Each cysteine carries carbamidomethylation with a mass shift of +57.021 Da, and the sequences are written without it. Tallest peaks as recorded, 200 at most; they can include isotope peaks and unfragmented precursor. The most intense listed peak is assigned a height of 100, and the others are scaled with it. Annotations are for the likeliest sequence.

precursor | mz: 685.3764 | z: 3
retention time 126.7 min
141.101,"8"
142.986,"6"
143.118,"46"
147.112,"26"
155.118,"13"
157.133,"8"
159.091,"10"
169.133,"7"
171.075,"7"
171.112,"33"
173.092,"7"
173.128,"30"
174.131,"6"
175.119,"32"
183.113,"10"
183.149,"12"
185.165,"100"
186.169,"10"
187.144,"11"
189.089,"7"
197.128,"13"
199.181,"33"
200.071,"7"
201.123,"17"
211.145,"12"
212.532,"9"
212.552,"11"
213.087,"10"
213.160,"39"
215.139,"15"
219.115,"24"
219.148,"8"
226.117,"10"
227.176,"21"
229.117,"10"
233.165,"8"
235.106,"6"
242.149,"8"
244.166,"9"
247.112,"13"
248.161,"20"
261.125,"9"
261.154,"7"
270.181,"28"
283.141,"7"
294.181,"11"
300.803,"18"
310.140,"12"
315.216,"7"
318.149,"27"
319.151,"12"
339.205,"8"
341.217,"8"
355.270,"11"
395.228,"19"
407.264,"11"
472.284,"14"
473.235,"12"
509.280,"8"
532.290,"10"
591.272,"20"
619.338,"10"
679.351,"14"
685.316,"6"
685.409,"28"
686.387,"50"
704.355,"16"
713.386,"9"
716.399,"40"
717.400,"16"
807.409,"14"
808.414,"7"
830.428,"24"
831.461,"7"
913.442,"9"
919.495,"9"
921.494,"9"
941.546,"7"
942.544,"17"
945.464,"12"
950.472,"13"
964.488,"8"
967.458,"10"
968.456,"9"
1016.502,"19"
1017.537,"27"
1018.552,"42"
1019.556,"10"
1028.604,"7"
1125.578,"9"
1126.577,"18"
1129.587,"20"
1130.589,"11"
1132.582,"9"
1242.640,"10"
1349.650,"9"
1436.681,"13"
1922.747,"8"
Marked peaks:
  147.11 y(1) +K
  294.18 y(2) +F
  407.26 y(3) +I
  619.34 y(5) +PD
  716.40 y(6) +P
  945.46 y(8) +DN
  473.24 y(8)²⁺
  1016.50 y(9) +A
  1129.59 y(10) +L
  921.49 y(17)²⁺
  213.16 b(2) +VI
  270.18 b(3) +G
  185.17 a(2)
  310.14 int(PPD)
  355.27 int(KIL)
  186.17 a(2) iso1
  717.40 y(6) iso1
  1130.59 y(10) iso1
Best candidate: VIGLEGDKILADNPPDIFK
Confidence: secure
Modified residues: none
Formula: C94H152N22O29
Calculated monoisotopic mass: 2053.1096 Da
Mass error: -1.1 ppm
Matched intensity: 26%
Bonds covered: 10 of 18
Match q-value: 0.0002

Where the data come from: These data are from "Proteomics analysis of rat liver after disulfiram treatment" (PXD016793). Source species: Rattus norvegicus. The sample: strain: Sprague-Dawley; material: liver; treatment: disulfiram; dose: 100 mg/kg body weight; medium: standard diet; time: 12 weeks. Protease for the digest: trypsin. Instrument and fragmentation method: Q Exactive, HCD.